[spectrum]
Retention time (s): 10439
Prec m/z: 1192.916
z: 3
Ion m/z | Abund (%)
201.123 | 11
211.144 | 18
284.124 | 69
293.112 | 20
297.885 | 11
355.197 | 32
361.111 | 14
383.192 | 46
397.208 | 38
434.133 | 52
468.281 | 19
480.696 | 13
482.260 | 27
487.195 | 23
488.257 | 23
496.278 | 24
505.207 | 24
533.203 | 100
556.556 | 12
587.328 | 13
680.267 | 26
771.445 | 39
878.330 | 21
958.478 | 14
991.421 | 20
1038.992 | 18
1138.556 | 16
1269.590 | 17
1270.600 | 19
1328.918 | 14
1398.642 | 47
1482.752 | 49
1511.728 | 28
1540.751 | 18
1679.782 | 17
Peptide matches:
- LPADVVQLEYELEYGTDKIEM[+15.9949]HTDALVQGQR 60%
Measured neutral mass: 3575.726 Da
Annotated peaks: y4 488.257, y5 587.328, y7 771.445, b2 211.144, b4 397.208, b5 496.278, a5 468.281, internal PAD 284.124, internal PADV 383.192, internal PADVV 482.260

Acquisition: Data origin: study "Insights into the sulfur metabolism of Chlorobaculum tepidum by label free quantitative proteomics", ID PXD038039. The sample derives from Chlorobaculum tepidum TLS. Experimental condition: material: whole cell lysate; time: 20 hours post incubation. Cleavage enzyme: trypsin. Ions fragmented via HCD.